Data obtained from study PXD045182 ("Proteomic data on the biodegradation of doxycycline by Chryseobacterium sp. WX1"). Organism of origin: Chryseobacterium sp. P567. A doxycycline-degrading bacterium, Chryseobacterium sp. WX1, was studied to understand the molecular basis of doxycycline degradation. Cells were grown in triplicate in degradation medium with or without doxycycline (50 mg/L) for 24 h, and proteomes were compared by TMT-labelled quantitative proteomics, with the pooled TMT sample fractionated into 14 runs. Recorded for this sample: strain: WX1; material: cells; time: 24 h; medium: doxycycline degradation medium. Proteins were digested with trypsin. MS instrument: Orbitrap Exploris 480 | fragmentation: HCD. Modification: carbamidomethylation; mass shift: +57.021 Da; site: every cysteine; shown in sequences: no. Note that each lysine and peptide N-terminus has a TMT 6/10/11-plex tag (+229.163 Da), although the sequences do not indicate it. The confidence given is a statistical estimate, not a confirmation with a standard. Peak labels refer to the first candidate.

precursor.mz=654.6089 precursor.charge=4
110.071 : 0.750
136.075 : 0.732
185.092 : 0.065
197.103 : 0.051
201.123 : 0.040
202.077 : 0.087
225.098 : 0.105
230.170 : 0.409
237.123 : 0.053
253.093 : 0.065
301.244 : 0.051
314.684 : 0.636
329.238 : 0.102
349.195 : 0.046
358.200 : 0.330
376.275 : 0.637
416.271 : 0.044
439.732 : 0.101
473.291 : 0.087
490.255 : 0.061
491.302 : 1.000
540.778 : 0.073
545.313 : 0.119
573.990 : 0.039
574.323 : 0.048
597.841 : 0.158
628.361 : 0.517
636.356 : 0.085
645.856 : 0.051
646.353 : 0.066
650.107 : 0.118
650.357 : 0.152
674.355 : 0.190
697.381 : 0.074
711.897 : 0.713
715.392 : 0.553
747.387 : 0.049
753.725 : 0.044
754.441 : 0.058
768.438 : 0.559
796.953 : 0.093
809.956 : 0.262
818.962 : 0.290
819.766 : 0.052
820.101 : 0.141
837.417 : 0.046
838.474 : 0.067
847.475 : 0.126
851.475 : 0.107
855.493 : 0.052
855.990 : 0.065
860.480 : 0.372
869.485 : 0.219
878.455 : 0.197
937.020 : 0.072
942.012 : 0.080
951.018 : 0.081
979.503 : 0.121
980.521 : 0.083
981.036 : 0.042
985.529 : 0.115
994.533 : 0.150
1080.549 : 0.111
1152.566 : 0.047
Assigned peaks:
- y1, 376.275
- y2, 491.302
- y3, 628.361
- y3++, 314.684
- y4, 715.392
- y4++, 358.200
- y5, 878.455
- y5++, 439.732
- y6, 979.503
- y6++, 490.255
- y7, 1080.549
- y7++, 540.778
- b1, 329.238
- b2, 416.271
- b3, 545.313
- b4, 674.355
- b5, 837.417
- b6++, 597.841
- b8++, 711.897
- b9++, 768.438
- b10++, 818.962
- b11++, 869.485
- b12++, 951.018
- b13++, 994.533
- b15+++, 747.387
- y2-H2O, 473.291
- y4-H2O, 697.381
- y4-H2O++, 349.195
- b7-H2O++, 646.353
- b10-H2O++, 809.956
- b11-H2O++, 860.480
- b12-H2O++, 942.012
- b13-H2O++, 985.529
- a1, 301.244
- parent-H2O++++, 650.107
- parent-NH3++++, 650.357
- int. SH-CO, 197.103
- int. SH, 225.098
- int. HD, 253.093
- int. YKD, 636.356
- imm H, 110.071
- imm Y, 136.075
- tag ion, 230.170
Best candidate: VSEEYKDILTTYSHDK [99%]
Modifications: only the fixed ones | Elemental formula: C109[13C]12H190N23[15N]3O37 | Theoretical neutral mass: 2614.4099 Da | Precursor mass error: -1.3 ppm | Explained intensity: 88% | Bonds covered: 14 of 15 | Neutral mass: 2614.406 Da